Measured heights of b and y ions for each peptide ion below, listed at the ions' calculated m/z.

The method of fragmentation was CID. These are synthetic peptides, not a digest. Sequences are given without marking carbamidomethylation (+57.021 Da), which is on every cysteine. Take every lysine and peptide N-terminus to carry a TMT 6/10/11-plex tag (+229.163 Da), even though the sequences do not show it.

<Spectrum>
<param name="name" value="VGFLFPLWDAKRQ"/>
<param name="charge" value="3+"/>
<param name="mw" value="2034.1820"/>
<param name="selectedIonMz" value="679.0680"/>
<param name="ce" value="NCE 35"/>
<mz>303.178 329.239 330.721 366.240 386.260 423.753 516.793 533.328 573.335 621.861 646.413 660.435 695.396 731.473 751.938 793.481 825.472 846.500 853.983 867.013 890.534 945.064 1003.618 1032.579 1145.663 1242.716 1304.724 1389.784</mz>
<height>3 10 3 74 6 4 6 17 3 43 38 1 14 12 17 52 9 12 100 14 3 3 14 8 4 17 25 3</height>
<ion>"y2" "b1" "y3++" "y4++" "b2" "y5++" "y6++" "b3" "y7++" "y8++" "b4" "y3" "y9++" "y4" "y10++" "b5" "y11++" "y5" "y12++" "b11++" "b6" "b12++" "b7" "y6" "y7" "y8" "b9" "y9"</ion>
</Spectrum>

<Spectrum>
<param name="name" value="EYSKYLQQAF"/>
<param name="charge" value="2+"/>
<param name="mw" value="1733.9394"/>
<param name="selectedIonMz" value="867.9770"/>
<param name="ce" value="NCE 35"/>
<mz>359.213 365.182 493.241 522.276 565.318 606.325 607.343 609.308 621.860 685.890 749.919 769.388 785.438 966.566 1126.646 1129.629 1213.678 1242.714 1370.772 1376.741</mz>
<height>7 1 2 5 14 1 4 3 21 62 100 2 91 6 4 9 6 13 10 6</height>
<ion>"b1" "y3" "y4" "b2" "b5++" "y5" "y8++" "b3" "b6++" "b7++" "b8++" "y6" "b9++" "b4" "y7" "b5" "y8" "b6" "b7" "y9"</ion>
</Spectrum>

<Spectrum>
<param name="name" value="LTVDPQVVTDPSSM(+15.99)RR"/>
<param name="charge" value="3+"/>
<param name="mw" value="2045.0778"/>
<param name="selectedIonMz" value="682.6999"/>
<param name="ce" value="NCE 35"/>
<mz>326.663 343.254 375.190 444.302 483.227 543.370 646.325 652.320 658.397 694.851 749.372 852.423 883.509 936.490 982.577 1081.646 1297.720</mz>
<height>1 67 97 2 1 3 2 2 100 67 16 3 5 3 2 2 37</height>
<ion>"y5++" "b1" "y6++" "b2" "y8++" "b3" "y11++" "y5" "b4" "y12++" "y6" "y15++" "b6" "b15++" "b7" "b8" "b10"</ion>
</Spectrum>

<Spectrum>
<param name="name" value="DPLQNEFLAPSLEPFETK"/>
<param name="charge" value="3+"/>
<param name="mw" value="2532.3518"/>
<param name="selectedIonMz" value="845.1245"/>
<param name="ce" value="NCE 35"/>
<mz>345.197 376.276 377.221 425.747 477.323 546.811 555.334 606.366 638.853 674.372 683.393 730.914 753.434 797.435 804.448 850.487 868.969 926.478 979.530 1046.562 1073.547 1092.614 1179.646 1186.631 1257.668 1276.699 1347.736 1554.837 1683.879</mz>
<height>4 12 2 12 12 2 6 6 100 19 12 6 6 6 4 19 2 15 42 4 13 4 6 21 85 40 6 2 4</height>
<ion>"b1" "y1" "y4++" "y5++" "y2" "y7++" "b3" "y3" "y9++" "y10++" "b4" "y11++" "y4" "b5" "y12++" "y5" "y13++" "b6" "y6" "y16++" "b7" "y7" "y8" "b8" "b9" "y9" "y10" "b12" "b13"</ion>
</Spectrum>

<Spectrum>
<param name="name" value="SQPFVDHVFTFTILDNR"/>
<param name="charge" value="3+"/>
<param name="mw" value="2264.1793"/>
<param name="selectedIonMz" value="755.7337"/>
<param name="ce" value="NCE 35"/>
<mz>289.162 317.202 404.189 445.261 490.264 517.273 520.772 570.306 630.357 643.840 681.862 689.382 694.364 731.405 739.375 767.898 788.450 788.910 818.422 862.444 874.964 878.473 903.477 910.970 931.506 979.521 989.020 1040.536 1046.041 1126.589 1139.605 1225.658</mz>
<height>16 1 4 6 1 8 100 68 13 26 14 26 16 22 8 2 13 5 8 1 5 23 44 1 9 41 29 6 4 88 3 13</height>
<ion>"y2" "b1" "y3" "b2" "y8++" "y4" "b7++" "b8++" "y5" "b9++" "y11++" "b4" "b10++" "y6" "y12++" "b11++" "b5" "y13++" "b12++" "y14++" "b13++" "y7" "b6" "y15++" "b14++" "y8" "b15++" "b7" "b16++" "y9" "b8" "y10"</ion>
</Spectrum>